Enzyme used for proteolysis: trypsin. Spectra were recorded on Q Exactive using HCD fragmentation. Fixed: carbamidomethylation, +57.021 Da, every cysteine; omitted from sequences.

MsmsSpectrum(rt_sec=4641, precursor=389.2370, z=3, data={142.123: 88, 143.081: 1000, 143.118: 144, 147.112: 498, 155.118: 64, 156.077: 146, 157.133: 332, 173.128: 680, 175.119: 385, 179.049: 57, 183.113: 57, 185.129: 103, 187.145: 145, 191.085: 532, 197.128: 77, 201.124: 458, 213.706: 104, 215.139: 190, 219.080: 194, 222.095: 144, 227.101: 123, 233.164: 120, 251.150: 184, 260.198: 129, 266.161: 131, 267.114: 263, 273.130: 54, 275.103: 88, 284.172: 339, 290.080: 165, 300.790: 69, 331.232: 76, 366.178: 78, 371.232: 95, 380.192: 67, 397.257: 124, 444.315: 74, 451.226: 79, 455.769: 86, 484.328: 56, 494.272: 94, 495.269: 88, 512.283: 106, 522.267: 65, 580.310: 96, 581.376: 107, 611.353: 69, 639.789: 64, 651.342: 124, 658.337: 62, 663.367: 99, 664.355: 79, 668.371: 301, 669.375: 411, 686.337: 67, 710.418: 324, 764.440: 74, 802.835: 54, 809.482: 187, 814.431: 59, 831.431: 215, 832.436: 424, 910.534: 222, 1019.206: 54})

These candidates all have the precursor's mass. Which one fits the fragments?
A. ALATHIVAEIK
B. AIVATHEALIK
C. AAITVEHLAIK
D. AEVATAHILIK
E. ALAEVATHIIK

C = AAITVEHLAIK. b and y ions matched: 7 for A, 6 for B, 10 for C, 3 for D and 6 for E.

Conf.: near certain, 99%
Peak assignments: [(147.112, "y1"), (260.198, "y2"), (331.232, "y3"), (444.315, "y4"), (581.376, "y5"), (710.418, "y6"), (809.482, "y7"), (910.534, "y8"), (455.769, "y8^2"), (143.081, "b2"), (366.178, "internal VEH"), (380.192, "internal EHL"), (451.226, "internal EHLA")]